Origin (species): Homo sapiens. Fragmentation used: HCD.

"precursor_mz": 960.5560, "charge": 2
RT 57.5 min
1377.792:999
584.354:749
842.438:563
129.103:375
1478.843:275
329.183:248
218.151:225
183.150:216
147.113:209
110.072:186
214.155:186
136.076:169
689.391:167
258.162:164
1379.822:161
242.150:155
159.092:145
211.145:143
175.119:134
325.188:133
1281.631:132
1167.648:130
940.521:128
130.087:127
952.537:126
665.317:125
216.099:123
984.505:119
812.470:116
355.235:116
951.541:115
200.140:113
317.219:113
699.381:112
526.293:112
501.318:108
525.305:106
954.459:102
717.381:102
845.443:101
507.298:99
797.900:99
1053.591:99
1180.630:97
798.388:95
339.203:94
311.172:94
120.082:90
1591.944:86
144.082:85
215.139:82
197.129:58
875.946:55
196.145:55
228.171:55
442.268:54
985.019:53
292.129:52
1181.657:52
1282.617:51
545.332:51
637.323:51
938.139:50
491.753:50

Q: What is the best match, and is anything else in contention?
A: QSLLTPLNLQIDPAIQR (confidence 0.99)

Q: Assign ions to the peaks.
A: 175.119 is y(1)+ +R; 584.354 is y(5)+; 699.381 is y(6)+ +D; 812.470 is y(7)+ +I; 940.521 is y(8)+ +Q; 1167.648 is y(10)+ +NL; 1377.792 is y(12)+ +PL; 689.391 is y(12)++; 1478.843 is y(13)+ +T; 1591.944 is y(14)+ +L; 216.099 is b(2)+ +QS; 329.183 is b(3)+ +L; 442.268 is b(4)+ +L; 311.172 is b(3)-H2O+; 525.305 is b(5)-H2O+; 526.293 is b(5)-NH3+; 951.541 is prec-H2O++; 325.188 is internal-PLN; 355.235 is internal-LQI